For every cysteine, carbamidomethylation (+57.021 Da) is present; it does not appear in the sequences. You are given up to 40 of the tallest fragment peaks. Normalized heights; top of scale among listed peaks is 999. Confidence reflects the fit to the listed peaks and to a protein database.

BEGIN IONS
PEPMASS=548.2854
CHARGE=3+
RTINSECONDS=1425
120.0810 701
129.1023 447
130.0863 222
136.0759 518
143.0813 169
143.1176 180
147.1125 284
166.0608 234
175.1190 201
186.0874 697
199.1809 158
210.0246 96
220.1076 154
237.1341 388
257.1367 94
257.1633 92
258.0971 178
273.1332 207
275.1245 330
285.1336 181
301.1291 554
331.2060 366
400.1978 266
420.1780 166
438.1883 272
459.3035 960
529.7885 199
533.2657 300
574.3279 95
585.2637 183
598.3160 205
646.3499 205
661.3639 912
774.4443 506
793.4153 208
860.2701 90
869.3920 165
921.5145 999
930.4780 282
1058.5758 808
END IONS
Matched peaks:
imm F	120.0810
y1-H2O	129.1023
y1-NH3	130.0863
imm Y	136.0759
y1	147.1125
b2	186.0874
internal HF-CO	257.1367
a3	257.1633
internal YH-CO	273.1332
internal HH	275.1245
internal HF	285.1336
internal YH	301.1291
internal VYH	400.1978
internal YHH	438.1883
y4	459.3035
y9 2+	529.7885
y5	574.3279
y10 2+	598.3160
y6	661.3639
y7	774.4443
b7	869.3920
y8	921.5145
y9	1058.5758
Proposed peptide: (+43.01)-AAVYHHFISDGVRK - high, 85%
PTMs: carbamylation on the N-terminus
Chemical formula: C74H111N23O20
Error: -1.9 ppm
Explained intensity: 73%
Bonds covered: 9 of 13
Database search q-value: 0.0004
Measured neutral mass: 1641.834 Da
Order not shown by the fragments: A1-A2, V3-Y4, G11-R13

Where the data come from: organism=Homo sapiens. Serum proteomes were profiled longitudinally in mother-infant dyads with HLA-conferred type 1 diabetes susceptibility, where infants were weaned to extensively hydrolyzed or regular infant formula. Maternal samples were taken in pregnancy, at delivery and postpartum, and infant samples from cord blood onward, to study feeding effects, dyad correlations and perinatal and age-related changes. Conditions of this sample: material: serum; clinical group: HLA-conferred type 1 diabetes risk. Digestion protease: trypsin. Instrument used: Q Exactive HF. Fragmentation used: HCD.